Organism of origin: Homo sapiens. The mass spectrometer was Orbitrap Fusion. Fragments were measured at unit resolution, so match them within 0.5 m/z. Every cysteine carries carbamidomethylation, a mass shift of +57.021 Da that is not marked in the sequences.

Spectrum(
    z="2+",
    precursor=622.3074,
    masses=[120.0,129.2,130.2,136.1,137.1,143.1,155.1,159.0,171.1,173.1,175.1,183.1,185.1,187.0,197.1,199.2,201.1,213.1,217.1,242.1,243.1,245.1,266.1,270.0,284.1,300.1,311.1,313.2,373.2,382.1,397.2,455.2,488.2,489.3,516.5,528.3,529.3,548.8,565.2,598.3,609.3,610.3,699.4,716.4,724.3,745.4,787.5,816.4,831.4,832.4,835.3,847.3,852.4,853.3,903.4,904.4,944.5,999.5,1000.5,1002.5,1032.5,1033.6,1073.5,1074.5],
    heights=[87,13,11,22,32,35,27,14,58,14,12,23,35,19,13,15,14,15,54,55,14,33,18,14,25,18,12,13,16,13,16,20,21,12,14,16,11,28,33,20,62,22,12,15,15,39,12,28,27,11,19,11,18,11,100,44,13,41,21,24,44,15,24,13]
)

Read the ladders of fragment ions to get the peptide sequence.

Neutral precursor mass: 1242.600 Da, from m/z 622.3074 at charge 2+.

Beginning at water plus a proton (19.018), read the y ions from the C-terminus:
y 155.1: +136.1 = a gap that this step does not resolve
y 284.1: +129.0 = E
y 397.2: +113.1 = L/I
y 609.3: +212.1 = perhaps D + P, or L/I + V (order unknown)
y 724.3: +115.0 = D
y 852.4: +128.1 = K/Q
y 999.5: +147.1 = F
MH+ minus the last y ion: 244.1 = perhaps D + E, or F + P, or L/I + M, or M(+15.99) + P (order unknown)

b series, read from the N-terminus, starting from a proton (1.007):
b2 245.1: +244.1 = perhaps D + E, or F + P, or L/I + M, or M(+15.99) + P (order unknown)
b 847.3: +602.2 = a gap that this step does not resolve
From the end of the b ladder to the whole peptide (MH+, less water): 378.3 = a gap that this step does not resolve

Reading, N- to C-terminus: (244.1 Da)F(K/Q)D(212.1 Da)LE(136.1 Da) (unresolved stretches are given as masses). L = Leu or Ile.

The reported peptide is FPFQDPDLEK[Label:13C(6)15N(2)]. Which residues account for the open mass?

Gap 244.1 -> FP (244.121)
Gap 212.1 -> PD (212.080)
Gap 136.1 -> K[Label:13C(6)15N(2)] (136.109)
Calculated mass 1242.601 Da; observed 1242.600 Da.

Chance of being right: 99%
Annotation:
- 155.1: y1 +K[Label:13C(6)15N(2)]
- 284.1: y2 +E
- 397.2: y3 +L
- 609.3: y5 +PD
- 724.3: y6 +D
- 852.4: y7 +Q
- 999.5: y8 +F
- 548.8: y9++ +P
- 245.1: b2 +FP
- 847.3: b7
- 137.1: y1-H2O
- 266.1: y2-H2O
- 835.3: y7-NH3
- 217.1: a2
- 610.3: y5 isotope
- 853.3: y7 isotope
- 1000.5: y8 isotope